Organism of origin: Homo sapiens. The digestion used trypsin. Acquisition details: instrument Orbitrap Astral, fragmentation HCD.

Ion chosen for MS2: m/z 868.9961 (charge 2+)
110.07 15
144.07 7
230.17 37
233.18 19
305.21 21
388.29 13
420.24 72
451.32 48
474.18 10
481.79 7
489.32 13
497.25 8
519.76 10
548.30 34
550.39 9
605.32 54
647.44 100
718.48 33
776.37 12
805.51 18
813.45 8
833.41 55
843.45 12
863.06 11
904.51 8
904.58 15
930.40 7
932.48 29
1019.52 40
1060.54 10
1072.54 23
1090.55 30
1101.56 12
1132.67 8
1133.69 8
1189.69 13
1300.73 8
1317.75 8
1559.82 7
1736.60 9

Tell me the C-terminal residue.
K, that is, lysine.

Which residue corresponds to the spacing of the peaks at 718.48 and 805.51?
Gap 87.03: serine (S), residue mass 87.03.

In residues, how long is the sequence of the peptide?
11 residues.

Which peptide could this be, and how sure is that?
[TMTpro]-DQGPMVSAPVK[TMTpro], 0.99

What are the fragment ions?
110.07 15 ?
144.07 7 ?
230.17 37 ?
233.18 19 ?
305.21 21 whole tag
388.29 13 ?
420.24 72 b1
451.32 48 y1
474.18 10 ?
481.79 7 ?
489.32 13 ?
497.25 8 ?
519.76 10 ?
548.30 34 b2
550.39 9 y2
605.32 54 b3
647.44 100 y3
718.48 33 y4
776.37 12 ?
805.51 18 y5
813.45 8 ?
833.41 55 b5
843.45 12 ?
863.06 11 ?
904.51 8 ?
904.58 15 y6
930.40 7 ?
932.48 29 b6
1019.52 40 b7
1060.54 10 ?
1072.54 23 b8-H2O
1090.55 30 b8
1101.56 12 ?
1132.67 8 y8
1133.69 8 ?
1189.69 13 y9
1300.73 8 y10-NH3
1317.75 8 y10
1559.82 7 ?
1736.60 9 ?